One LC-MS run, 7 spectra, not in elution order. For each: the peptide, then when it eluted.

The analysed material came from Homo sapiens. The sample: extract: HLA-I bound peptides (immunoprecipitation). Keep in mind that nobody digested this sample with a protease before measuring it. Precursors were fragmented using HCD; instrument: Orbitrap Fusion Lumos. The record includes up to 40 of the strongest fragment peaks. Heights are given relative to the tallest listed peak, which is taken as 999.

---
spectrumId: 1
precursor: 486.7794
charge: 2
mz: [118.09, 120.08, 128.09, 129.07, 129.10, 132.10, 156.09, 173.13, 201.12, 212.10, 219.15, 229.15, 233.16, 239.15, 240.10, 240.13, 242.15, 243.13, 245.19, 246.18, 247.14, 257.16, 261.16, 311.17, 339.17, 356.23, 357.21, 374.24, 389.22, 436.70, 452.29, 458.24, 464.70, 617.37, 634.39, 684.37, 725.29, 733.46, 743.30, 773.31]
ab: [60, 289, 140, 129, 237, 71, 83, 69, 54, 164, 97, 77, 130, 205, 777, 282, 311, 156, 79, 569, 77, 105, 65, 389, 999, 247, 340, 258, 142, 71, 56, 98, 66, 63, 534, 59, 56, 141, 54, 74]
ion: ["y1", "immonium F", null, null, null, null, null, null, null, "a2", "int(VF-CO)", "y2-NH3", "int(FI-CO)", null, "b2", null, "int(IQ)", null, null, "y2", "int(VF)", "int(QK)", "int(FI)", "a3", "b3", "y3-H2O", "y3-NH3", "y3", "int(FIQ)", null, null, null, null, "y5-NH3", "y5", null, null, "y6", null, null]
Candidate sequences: {"[-17.0265]-QQVFIQKV": "confident, 99%"}
Elution time: 67.6 minutes

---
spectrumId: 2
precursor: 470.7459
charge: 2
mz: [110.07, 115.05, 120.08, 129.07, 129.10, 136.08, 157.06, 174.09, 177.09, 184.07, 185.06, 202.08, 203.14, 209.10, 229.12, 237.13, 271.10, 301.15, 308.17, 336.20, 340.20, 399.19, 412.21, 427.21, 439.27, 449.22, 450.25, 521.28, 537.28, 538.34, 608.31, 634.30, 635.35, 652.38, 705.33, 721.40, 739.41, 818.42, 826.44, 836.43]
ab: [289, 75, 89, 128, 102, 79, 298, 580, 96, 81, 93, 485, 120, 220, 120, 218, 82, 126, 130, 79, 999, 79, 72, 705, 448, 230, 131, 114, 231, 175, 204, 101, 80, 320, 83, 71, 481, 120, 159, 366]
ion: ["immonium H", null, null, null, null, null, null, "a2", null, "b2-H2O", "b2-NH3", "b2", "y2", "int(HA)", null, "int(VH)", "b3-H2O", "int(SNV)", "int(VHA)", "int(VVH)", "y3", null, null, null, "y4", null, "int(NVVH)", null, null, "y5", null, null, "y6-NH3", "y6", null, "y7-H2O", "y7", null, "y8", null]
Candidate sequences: {"NSSNVVHAI": "confident, 99%"}
Elution time: 39.8 minutes

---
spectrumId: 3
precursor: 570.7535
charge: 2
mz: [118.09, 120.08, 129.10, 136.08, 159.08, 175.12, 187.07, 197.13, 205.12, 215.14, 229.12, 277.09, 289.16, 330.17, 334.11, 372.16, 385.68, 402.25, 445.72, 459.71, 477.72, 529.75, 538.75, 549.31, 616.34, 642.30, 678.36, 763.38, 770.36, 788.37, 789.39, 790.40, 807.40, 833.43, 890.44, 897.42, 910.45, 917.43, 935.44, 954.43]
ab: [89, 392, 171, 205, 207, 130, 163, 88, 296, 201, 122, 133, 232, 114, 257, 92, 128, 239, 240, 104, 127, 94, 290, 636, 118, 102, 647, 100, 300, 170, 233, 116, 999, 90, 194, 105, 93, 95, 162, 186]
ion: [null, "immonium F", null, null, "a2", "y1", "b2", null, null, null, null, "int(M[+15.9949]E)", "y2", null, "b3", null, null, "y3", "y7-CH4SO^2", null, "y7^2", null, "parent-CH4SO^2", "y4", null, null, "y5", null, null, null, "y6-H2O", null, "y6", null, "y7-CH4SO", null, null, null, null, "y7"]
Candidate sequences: {"DAM[+15.9949]EEFLNR": "confident, 99%"}
Elution time: 47.9 minutes

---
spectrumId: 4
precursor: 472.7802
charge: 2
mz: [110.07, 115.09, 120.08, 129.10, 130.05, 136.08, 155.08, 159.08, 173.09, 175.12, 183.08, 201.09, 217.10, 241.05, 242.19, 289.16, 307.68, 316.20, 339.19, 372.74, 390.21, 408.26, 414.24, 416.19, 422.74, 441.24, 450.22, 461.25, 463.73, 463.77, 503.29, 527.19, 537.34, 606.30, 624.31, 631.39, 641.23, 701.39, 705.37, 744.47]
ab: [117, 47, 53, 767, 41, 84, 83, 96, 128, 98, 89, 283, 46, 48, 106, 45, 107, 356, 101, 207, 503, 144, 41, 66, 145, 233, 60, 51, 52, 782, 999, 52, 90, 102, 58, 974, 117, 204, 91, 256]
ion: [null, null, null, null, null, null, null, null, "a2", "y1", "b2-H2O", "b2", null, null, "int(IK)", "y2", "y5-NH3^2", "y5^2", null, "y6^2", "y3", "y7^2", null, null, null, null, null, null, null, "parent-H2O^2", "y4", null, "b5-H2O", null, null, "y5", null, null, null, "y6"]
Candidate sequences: {"EAIKITNR": "confident, 99%"}
Elution time: 29.6 minutes

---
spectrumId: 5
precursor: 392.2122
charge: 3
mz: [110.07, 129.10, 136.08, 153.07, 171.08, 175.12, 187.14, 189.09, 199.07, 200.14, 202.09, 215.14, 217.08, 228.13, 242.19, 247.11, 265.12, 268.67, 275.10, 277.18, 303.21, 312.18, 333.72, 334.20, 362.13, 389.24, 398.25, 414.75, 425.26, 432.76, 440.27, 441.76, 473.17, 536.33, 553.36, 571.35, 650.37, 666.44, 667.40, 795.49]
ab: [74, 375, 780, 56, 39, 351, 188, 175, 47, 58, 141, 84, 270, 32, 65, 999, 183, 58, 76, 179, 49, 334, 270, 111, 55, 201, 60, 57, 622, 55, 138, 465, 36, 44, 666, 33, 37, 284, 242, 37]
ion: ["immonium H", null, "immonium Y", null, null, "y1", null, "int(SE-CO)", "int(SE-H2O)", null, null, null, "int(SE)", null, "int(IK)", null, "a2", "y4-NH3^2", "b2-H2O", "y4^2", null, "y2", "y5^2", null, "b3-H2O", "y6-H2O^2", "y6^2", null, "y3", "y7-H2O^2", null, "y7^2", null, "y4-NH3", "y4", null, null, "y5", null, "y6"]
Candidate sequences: {"EYSEIKIHR": "confident, 99%"}
Elution time: 33.2 minutes

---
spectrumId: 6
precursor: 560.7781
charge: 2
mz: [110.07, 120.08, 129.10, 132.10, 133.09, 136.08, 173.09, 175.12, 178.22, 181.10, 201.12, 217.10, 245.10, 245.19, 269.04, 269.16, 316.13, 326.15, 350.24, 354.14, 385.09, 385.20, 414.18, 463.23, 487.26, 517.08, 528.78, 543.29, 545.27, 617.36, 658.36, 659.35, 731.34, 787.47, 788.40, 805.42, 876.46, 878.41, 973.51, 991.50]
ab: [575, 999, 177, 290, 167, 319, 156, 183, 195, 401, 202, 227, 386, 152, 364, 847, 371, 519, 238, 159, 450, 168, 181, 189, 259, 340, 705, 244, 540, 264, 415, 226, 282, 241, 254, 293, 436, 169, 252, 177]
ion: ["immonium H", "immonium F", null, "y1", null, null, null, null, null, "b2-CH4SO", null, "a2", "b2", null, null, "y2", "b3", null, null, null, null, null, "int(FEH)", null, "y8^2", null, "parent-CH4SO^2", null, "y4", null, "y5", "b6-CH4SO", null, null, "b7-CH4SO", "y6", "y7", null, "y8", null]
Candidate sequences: {"M[+15.9949]PAFIFEHI": "confident, 99%"}
Elution time: 85.5 minutes

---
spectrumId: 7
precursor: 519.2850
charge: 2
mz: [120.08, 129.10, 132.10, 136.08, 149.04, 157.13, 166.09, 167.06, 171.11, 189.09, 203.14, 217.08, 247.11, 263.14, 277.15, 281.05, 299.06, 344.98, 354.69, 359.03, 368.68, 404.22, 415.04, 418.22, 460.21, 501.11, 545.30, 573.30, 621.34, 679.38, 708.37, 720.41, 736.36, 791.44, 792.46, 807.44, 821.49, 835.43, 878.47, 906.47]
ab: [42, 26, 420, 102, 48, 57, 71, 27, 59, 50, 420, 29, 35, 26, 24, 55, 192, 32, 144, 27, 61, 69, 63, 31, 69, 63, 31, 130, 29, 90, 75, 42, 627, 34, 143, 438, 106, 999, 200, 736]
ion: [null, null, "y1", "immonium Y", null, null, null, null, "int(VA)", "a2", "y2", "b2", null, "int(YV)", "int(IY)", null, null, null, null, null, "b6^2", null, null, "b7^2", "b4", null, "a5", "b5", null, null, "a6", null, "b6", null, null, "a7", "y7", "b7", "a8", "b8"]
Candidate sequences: {"DTSRIYVAL": "confident, 99%"}
Elution time: 66.0 minutes